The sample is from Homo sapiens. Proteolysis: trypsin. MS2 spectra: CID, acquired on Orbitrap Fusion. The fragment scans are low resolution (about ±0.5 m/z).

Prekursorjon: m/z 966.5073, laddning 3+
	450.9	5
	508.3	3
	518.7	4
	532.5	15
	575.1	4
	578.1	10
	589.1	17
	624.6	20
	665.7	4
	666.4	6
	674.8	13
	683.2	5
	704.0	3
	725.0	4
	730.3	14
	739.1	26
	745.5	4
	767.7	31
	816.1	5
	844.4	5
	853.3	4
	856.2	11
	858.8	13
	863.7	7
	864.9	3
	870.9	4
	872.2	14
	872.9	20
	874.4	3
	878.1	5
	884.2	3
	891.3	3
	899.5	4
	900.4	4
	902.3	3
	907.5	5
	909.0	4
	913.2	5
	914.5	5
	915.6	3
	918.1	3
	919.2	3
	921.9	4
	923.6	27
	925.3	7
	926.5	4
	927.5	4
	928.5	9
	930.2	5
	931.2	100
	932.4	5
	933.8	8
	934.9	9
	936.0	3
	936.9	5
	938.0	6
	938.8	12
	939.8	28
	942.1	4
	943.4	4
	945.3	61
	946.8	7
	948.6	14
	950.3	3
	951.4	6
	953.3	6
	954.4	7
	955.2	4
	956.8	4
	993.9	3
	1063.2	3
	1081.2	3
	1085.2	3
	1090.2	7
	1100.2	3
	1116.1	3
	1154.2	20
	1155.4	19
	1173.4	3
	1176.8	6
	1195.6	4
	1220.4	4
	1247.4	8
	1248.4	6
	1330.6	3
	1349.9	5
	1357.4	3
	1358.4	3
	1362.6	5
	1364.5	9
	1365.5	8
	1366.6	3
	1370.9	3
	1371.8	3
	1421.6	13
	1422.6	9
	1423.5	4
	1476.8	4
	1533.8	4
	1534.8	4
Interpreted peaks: 767.7 is b10 2+, 739.1 is b9 2+, 1154.2 is y9, 624.6 is b7 2+, 872.9 is b12 2+, 589.1 is b6 2+, 532.5 is b5 2+, 674.8 is b8 2+, 1421.6 is y12, 578.1 is y9 2+, 1364.5 is y11, 1422.6 is y12 M+1, 928.5 is y7, 1365.5 is y11 M+1, 1176.8 is b6, 900.4 is b4, 1476.8 is b9, 1533.8 is b10, 1534.8 is b10 M+1, 508.3 is y3
Proposed peptide: (+229.16)-K(+229.16)QNAYIATQGPLPETM(+15.99)GDFWR
Confidence in the match: almost certain, 99%
Formula: C125[13C]8H203N31[15N]2O37S | Monoisotopic mass: 2896.4947 Da | Error: +1.8 ppm | Intensity explained: 28% | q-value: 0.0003 | Source protein: Receptor-type tyrosine-protein phosphatase F (PTPRF, P10586) | Position in protein: 1416-1436 | Protein's organism: Homo sapiens | Measured neutral mass: 2896.500 Da | Residues the ladder does not order: K1-A4, P11-L12, P13-E14, T15-D18, F19-R21